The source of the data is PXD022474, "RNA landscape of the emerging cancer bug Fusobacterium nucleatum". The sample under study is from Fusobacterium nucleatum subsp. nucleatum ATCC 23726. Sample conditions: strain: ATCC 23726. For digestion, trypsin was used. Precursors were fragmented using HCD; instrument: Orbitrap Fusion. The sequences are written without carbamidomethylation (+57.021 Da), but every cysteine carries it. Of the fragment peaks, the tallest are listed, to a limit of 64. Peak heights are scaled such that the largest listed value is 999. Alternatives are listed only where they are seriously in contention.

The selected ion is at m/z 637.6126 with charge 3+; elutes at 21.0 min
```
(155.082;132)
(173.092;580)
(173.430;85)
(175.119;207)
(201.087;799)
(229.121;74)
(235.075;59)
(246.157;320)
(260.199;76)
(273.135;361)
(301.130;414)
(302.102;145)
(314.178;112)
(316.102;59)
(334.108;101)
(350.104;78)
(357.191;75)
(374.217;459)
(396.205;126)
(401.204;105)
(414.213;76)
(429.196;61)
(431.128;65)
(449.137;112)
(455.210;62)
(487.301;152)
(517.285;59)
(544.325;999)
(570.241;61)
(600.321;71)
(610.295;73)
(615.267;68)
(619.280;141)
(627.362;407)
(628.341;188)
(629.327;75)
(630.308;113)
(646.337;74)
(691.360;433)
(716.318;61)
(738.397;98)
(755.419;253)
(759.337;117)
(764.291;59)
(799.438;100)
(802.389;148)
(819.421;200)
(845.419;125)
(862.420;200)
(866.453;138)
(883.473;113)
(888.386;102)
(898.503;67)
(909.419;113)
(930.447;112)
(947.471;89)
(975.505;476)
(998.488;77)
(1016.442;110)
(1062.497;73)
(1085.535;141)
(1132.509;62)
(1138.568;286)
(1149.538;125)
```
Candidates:
  AEIDGEM(ox)SDQQM(ox)GLQAR, probability 99%
Chemical formula: C74H123N23O32S2; Error: +0.7 ppm; Bond coverage: 13 of 16; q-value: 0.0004; Protein: Protein RecA (recA, Q8RFY0)
Fragment matches: a2 (173.09), y1 (175.12), b2 (201.09), int(ID) (229.12), int(M(ox)S) (235.08), y2 (246.16), int(DGE) (302.10), int(GEM(ox)) (334.11), int(M(ox)SD) (350.10), y3-NH3 (357.19), y3 (374.22), a4 (401.20), b4 (429.20), int(DGEM(ox)) (449.14), y4 (487.30), y5 (544.33), b6 (615.27), y6-CH4SO (627.36), y6 (691.36), y7-CH4SO (755.42), y7-NH3 (802.39), y7 (819.42), y8-CH4SO (883.47), y8-NH3 (930.45), y8 (947.47), y9 (1062.50), y10-CH4SO (1085.54), y10-NH3 (1132.51), y10 (1149.54)
Likely also present: HYITDEEQLK (2+), giving y2 (260.20), b2 (301.13), b3 (414.21), b6 (759.34), y7 (862.42), y8 (975.51), b8 (1016.44), y9 (1138.57)